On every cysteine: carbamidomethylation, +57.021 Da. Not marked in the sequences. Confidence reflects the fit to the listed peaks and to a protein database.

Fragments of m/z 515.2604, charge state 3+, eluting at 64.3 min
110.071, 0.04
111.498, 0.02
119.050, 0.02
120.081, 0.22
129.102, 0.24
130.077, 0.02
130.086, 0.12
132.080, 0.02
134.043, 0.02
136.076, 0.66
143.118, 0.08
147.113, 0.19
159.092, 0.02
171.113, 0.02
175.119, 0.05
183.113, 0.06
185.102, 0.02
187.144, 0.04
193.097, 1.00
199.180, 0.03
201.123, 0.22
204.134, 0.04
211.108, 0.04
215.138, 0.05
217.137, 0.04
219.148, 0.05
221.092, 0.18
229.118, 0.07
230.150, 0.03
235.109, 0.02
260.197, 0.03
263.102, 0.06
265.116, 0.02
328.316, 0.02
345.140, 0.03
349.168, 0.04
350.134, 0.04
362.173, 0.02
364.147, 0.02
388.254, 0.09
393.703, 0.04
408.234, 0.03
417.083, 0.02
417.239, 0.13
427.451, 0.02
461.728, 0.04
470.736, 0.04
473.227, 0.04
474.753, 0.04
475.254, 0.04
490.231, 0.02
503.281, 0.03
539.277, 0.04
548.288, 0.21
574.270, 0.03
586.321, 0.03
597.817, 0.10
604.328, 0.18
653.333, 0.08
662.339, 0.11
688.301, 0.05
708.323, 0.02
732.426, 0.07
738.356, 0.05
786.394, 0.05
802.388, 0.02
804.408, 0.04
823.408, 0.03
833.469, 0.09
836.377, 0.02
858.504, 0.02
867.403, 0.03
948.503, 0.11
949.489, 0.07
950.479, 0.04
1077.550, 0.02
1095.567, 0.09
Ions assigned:
y1: 147.11
y2: 260.20
y4: 388.25
y5: 503.28
y6: 604.33
y7: 732.43
y8: 833.47
y8++: 417.24
y9: 948.50
y9++: 474.75
y10: 1095.57
y10++: 548.29
y11++: 597.82
y12++: 662.34
b2: 221.09
b3: 350.13
y1-H2O: 129.10
y1-NH3: 130.09
y6-H2O: 586.32
y8-H2O++: 408.23
y10-H2O: 1077.55
y10-H2O++: 539.28
y12-H2O++: 653.33
a2: 193.10
int EV-CO: 201.12
int EV-H2O: 211.11
int EV: 229.12
int TK: 230.15
int FD-CO: 235.11
int FD: 263.10
int TDGA: 345.14
int VFD: 362.17
int FDT: 364.15
Imm-F: 120.08
Imm-Y: 136.08
y9++ iso1: 475.25
Suggested sequence: GYEVFDTKTDGAIK [99%]
Monoisotopic mass: 1542.7566 Da; Explained intensity: 77%; Bond coverage: 11 of 13; Source protein: Probable NAD alcohol dehydrogenase (BATR1942_01965, A0ABN3Z5W8); Taxon: Bacillus atrophaeus; Measured neutral mass: 1542.759 Da; Order not shown by the fragments: G1-Y2, G11-A12

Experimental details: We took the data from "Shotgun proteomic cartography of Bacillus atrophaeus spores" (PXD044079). Taxon: Bacillus atrophaeus ATCC 9372. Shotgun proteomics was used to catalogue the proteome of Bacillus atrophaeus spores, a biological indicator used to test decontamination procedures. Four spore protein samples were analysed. Conditions of this sample: strain: ATCC 9372; material: spores; extract: SDS-PAGE single band, trypsin digest. Proteins were subjected to digestion with trypsin. Acquired on Q Exactive HF.